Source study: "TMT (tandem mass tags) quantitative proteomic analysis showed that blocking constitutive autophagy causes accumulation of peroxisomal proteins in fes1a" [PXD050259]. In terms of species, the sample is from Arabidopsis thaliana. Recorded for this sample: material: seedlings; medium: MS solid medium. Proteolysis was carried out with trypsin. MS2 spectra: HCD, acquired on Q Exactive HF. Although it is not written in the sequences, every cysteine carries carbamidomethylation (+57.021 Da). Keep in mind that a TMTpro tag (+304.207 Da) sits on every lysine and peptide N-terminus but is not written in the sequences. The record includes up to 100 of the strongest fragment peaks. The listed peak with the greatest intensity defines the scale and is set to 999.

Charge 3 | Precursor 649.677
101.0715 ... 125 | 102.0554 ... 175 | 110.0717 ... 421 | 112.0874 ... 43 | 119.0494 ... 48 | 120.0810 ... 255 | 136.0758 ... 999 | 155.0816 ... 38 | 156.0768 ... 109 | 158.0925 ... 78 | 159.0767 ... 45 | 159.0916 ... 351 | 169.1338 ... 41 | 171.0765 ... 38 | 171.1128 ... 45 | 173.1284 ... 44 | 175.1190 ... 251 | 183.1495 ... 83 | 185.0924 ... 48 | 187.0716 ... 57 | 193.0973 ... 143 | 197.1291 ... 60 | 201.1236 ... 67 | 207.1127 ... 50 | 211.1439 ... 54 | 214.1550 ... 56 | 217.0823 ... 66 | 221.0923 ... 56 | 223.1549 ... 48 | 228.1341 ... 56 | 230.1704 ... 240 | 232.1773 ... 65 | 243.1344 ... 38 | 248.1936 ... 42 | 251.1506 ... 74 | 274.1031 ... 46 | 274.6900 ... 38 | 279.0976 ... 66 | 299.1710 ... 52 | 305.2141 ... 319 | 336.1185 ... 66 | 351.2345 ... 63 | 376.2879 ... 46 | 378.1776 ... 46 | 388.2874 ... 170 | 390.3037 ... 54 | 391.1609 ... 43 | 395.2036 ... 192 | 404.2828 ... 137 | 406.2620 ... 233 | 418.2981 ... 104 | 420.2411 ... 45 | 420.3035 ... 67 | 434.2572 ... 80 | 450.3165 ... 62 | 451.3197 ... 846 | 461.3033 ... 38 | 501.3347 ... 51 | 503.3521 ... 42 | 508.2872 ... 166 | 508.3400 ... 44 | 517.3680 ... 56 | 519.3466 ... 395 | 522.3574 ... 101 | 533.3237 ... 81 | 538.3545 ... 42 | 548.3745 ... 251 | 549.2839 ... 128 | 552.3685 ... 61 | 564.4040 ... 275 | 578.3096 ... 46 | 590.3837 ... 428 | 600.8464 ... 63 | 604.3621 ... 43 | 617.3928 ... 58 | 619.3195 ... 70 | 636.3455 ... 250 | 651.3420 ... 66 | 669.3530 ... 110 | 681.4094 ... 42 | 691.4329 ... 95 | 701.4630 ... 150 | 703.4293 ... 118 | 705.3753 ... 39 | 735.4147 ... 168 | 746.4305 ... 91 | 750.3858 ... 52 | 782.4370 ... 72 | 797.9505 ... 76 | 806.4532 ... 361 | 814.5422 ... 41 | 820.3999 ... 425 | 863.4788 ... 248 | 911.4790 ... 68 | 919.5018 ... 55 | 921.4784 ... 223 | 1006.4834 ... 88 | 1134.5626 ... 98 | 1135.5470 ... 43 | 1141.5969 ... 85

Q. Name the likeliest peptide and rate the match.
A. TLATDGYDAVQIGYR
Assignment confidence: confident, 99%

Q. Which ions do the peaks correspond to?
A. imm. Y 136.0758, b3 590.3837, b2 519.3466, b5 806.4532, cleaved tag 305.2141, y1 175.1190, y5 636.3455, b6 863.4788, b1 406.2620, y8 921.4784, y3 395.2036, y6 735.4147, y4 508.2872, imm. Q 101.0715, b4 691.4329, y1-NH3 158.0925, y5-NH3 619.3195, int. DGY 336.1185, int. AVQ 299.1710, b2-H2O 501.3347, y3-NH3 378.1776, int. TDG 274.1031, imm. R-NH3 112.0874

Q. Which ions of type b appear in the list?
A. b1, b2, b3, b4, b5 and b6.